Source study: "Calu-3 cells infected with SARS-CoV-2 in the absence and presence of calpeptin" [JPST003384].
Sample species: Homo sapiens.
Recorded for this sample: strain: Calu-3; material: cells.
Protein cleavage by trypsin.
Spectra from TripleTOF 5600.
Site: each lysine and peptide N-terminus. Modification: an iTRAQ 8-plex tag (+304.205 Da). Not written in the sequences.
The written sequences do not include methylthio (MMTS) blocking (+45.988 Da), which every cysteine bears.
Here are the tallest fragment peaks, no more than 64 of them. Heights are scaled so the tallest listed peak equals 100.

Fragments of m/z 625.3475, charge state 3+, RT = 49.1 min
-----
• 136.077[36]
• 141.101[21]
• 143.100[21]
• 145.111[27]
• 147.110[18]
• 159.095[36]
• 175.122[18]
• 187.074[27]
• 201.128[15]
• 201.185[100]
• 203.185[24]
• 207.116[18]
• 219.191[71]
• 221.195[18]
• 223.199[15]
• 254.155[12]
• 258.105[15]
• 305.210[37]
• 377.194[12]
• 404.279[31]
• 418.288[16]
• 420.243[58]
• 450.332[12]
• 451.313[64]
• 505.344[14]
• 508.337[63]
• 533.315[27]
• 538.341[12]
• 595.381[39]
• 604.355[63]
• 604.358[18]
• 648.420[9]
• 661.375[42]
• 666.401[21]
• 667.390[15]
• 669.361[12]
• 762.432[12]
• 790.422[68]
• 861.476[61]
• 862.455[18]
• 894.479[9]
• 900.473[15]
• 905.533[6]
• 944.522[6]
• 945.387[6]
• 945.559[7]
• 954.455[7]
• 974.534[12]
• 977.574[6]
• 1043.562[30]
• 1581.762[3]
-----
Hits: {"DIAGEAISFASGK": "90%"}
Precursor error: -10.7 ppm | Cleavages seen: 11 of 12 | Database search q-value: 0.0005 | From protein: Serine/threonine-protein phosphatase 2A regulatory subunit B'' subunit alpha (PPP2R3A, Q06190) | Protein positions: 111-123 | Neutral mass: 1873.021 Da
Interpreted peaks: internal-AGE (258.105) | cleaved tag (305.210) | b1 (420.243) | y1 (451.313) | y2 (508.337) | b2 (533.315) | y3 (595.381) | b3 (604.358) | b4 (661.375) | y4 (666.401) | b5 (790.422) | b6 (861.476) | b7 (974.534) | b8-H2O (1043.562)